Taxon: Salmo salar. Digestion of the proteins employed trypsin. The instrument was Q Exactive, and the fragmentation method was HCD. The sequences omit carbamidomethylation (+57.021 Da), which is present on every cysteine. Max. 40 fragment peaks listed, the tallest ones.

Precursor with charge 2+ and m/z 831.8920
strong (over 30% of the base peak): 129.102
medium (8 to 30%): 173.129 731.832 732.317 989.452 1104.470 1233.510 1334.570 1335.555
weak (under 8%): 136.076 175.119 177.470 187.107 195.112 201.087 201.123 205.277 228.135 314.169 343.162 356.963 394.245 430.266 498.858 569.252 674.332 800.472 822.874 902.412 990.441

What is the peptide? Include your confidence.
1) SLKTEDSAVYYCAR (prob. 99%)

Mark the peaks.
1334.570  y11
173.129  a2
989.452  y8
732.317  y5
1233.510  y10
731.832  y12^2
1104.470  y9
902.412  y7
430.266  b4
175.119  y1
569.252  y4
201.123  b2
822.874  precursor-H2O^2
674.332  b6
136.076  imm. Y

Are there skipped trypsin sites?
Uncut after K3; total 1.

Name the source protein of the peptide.
LOW QUALITY PROTEIN: uncharacterized protein (LOC106601675, A0ABM3EK03), residues 99 to 112.

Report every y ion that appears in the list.
y1, y4, y5, y7, y8, y9, y10, y11 and y12.